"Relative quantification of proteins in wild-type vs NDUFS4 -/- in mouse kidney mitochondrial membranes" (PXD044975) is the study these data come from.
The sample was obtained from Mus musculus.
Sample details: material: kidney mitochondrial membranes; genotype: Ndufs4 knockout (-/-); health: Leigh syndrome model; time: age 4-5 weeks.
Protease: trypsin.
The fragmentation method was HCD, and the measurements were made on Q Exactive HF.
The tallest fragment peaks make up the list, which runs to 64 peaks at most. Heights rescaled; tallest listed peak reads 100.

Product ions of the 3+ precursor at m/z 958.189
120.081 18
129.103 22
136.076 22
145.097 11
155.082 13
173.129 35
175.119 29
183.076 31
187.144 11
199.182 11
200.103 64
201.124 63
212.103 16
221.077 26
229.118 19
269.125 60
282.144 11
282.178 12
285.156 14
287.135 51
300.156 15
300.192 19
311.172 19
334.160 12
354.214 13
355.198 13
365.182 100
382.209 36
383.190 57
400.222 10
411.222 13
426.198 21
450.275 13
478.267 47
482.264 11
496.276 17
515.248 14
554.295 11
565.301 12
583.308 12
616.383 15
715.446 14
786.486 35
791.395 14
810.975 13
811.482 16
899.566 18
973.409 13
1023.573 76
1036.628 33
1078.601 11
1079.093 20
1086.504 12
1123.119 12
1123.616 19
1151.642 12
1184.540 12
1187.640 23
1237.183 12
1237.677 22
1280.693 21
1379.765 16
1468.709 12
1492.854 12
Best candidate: AQSLVEAQPNVDKLVEDHLAVQSLIR
Match confidence: 99%
Runners-up: none
Mods: none
Taxon: Mus musculus
Neutral mass: 2871.545 Da
Stretches of unproven order: A1-Q2, A7-Q8, P9-D12, Q22-I25
Fragment matches:
120.081 18 ?
129.103 22 ?
136.076 22 ?
145.097 11 ?
155.082 13 ?
173.129 35 int. SL-CO
175.119 29 y1
183.076 31 b2-NH3
187.144 11 ?
199.182 11 ?
200.103 64 b2
201.124 63 int. SL
212.103 16 int. PN
221.077 26 ?
229.118 19 int. VE
269.125 60 b3-H2O
282.144 11 int. VEA-H2O
282.178 12 ?
285.156 14 ?
287.135 51 b3
300.156 15 int. VEA
300.192 19 int. SLV
311.172 19 int. PNV
334.160 12 ?
354.214 13 ?
355.198 13 ?
365.182 100 ?
382.209 36 b4-H2O
383.190 57 b4-NH3
400.222 10 b4
411.222 13 ?
426.198 21 int. EAQP
450.275 13 ?
478.267 47 ?
482.264 11 b5-NH3
496.276 17 ?
515.248 14 ?
554.295 11 int. PNVDK
565.301 12 ?
583.308 12 ?
616.383 15 y5
715.446 14 y6
786.486 35 y7
791.395 14 ?
810.975 13 y14^2
811.482 16 y14^2 M+1
899.566 18 y8
973.409 13 ?
1023.573 76 y18^2
1036.628 33 y9
1078.601 11 y19-H2O^2
1079.093 20 y19-NH3^2
1086.504 12 ?
1123.119 12 y20^2
1123.616 19 y20^2 M+1
1151.642 12 y10
1184.540 12 ?
1187.640 23 y21^2
1237.183 12 y22^2
1237.677 22 y22^2 M+1
1280.693 21 y11
1379.765 16 y12
1468.709 12 ?
1492.854 12 y13